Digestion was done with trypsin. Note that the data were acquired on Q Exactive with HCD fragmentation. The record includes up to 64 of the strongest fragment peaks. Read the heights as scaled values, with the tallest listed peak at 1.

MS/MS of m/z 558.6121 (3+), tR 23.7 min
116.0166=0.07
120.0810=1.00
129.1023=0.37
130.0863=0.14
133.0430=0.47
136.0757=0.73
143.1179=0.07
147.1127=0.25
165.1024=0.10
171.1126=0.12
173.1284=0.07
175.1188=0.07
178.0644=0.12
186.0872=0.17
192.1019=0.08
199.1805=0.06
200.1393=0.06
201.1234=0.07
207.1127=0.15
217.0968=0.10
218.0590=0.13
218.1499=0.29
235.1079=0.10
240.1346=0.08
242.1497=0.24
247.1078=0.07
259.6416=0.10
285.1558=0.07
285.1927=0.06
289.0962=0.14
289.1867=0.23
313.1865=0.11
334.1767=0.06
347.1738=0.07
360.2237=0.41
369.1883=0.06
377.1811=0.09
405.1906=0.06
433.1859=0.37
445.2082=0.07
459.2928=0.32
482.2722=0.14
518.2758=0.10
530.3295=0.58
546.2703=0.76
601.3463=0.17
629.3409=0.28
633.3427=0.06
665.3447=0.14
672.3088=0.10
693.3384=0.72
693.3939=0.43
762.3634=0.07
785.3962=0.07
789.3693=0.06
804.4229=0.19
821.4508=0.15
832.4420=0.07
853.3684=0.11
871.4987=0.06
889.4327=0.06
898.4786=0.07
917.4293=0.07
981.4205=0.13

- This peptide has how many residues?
  Its length is 14 residues.

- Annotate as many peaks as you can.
  120.08 immonium F
129.10 y1-H2O
130.09 y1-NH3
133.04 immonium C(cam)
136.08 immonium Y
143.12 internal-AV-CO
147.11 y1
171.11 internal-AV
200.14 y2-H2O
201.12 y2-NH3
207.11 internal-YA-CO
217.10 b3 2+
218.15 y2
235.11 internal-YA
242.15 internal-AVA
289.10 internal-C(+57.02)Q
289.19 y3
313.19 internal-AVAA
334.18 internal-YAV
347.17 b5 2+
360.22 y4
369.19 b3-CH4SO
405.19 a3
433.19 b3
459.29 y5
482.27 b4-CH4SO
518.28 a4
530.33 y6
546.27 b4
629.34 b5-CH4SO
665.34 a5
693.34 b5
693.39 y7
789.37 b6-CH4SO
804.42 y8-NH3
821.45 y8
853.37 b6
917.43 b7-CH4SO
981.42 b7

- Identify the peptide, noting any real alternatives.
  RM(+15.99)ELFC(+57.02)QYAVAAAK
Reliability: 99%
Lower-ranked matches: n/a

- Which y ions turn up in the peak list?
  y1, y2, y3, y4, y5, y6, y7 and y8.

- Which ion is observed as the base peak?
  The peak at m/z 120.0810 is the ion immonium F, which here means the immonium ion of phenylalanine.

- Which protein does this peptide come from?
  3-oxoacyl-[acyl-carrier-protein] synthase 2 (fabF, A0AAQ2Z629), residues 69 to 82.